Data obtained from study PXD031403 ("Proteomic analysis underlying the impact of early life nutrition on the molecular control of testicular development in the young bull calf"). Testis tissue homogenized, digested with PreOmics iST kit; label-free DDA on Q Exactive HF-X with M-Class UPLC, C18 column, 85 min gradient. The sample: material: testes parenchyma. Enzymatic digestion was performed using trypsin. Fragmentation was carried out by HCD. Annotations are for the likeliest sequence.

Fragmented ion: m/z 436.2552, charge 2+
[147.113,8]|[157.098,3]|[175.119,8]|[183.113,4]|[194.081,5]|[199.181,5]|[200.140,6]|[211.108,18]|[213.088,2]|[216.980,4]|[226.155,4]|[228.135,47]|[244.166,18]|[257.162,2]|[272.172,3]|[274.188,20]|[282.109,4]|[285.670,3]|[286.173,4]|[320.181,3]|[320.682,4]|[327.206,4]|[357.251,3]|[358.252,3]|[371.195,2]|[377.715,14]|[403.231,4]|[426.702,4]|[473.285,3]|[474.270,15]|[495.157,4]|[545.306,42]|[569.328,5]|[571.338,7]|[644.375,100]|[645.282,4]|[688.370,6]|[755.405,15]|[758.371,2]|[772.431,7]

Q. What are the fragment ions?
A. y1 at 175.119, a2 at 200.140, b2-NH3 at 211.108, b2 at 228.135, y2-NH3 at 257.162, y2 at 274.188, b3 at 327.206, int. VAAE at 371.195, y7-H2O++ at 377.715, y3 at 403.231, y4 at 474.270, y5 at 545.306, y6 at 644.375, y7-NH3 at 755.405, y7 at 772.431

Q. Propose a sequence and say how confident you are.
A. {"VQVAAEVR": 0.99}

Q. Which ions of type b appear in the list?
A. b2 and b3.

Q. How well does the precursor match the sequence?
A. Compared with the calculated m/z (436.2534), the error amounts to +4.0 ppm.